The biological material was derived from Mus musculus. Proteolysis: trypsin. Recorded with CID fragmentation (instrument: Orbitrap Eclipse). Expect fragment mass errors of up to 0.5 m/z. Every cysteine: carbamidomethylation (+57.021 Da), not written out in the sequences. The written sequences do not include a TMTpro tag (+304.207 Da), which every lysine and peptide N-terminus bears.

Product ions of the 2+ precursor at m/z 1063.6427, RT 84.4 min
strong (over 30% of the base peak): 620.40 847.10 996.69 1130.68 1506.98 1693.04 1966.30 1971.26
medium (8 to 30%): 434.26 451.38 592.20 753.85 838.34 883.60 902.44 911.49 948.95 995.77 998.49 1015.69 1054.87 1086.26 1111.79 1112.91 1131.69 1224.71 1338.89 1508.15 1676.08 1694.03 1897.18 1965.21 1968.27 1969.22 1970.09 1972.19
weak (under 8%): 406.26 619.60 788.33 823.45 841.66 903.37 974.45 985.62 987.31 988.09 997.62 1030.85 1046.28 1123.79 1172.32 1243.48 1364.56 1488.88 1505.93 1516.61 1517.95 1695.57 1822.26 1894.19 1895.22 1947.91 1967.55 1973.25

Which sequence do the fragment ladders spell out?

The precursor appears at m/z 1063.6427 with charge 2+; its neutral mass is 2125.271 Da.

y ions: C-terminus first, starting mass water plus a proton (19.018):
y1 451.38: +432.36 = K(+304.21)
y2 883.60: +432.22 = K(+304.21)
y3 996.69: +113.09 = L/I
y4 1111.79: +115.10 = D
y5 1224.71: +112.92 = L/I
y6 1338.89: +114.18 = N
y8 1506.98: +168.09 = tentatively A + P, order unknown
y9 1693.04: +186.06 = W
Taking the last y ion from MH+ leaves 433.24 = E with the terminal +304.21

b ions, from the N-terminus, starting at a proton (1.007):
b1 434.26: +433.25 = E with the terminal +304.21
b2 620.40: +186.14 = W
b4 788.33: +167.93 = tentatively A + P, order unknown
b5 902.44: +114.11 = N
b6 1015.69: +113.25 = L/I
b7 1130.68: +114.99 = D
b9 1676.08: +545.40 = tentatively K(+304.21) + L/I, order unknown
Spacing between the final b ion and MH+ minus water: 432.19 = K(+304.21)

These steps get as far as EW(167.93 Da)NLDLKK, leaving the gaps open. Read L as L or I.

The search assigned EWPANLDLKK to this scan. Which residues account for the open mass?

167.93: PA, 168.090 by calculation
Its calculated mass is 2125.272 Da, and the precursor gives 2125.271.

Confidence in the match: 99%
Fragment annotation: 406.26 a1, 434.26 b1, 451.38 y1, 620.40 b2, 788.33 b4, 847.10 y9^2, 883.60 y2, 902.44 b5, 903.37 b5 M+1, 996.69 y3, 998.49 b6-NH3, 1015.69 b6, 1054.87 precursor-H2O^2, 1111.79 y4, 1112.91 y4 M+1, 1130.68 b7, 1131.69 b7 M+1, 1224.71 y5, 1338.89 y6, 1488.88 y8-H2O, 1506.98 y8, 1508.15 y8 M+1, 1676.08 b9, 1693.04 y9, 1694.03 y9 M+1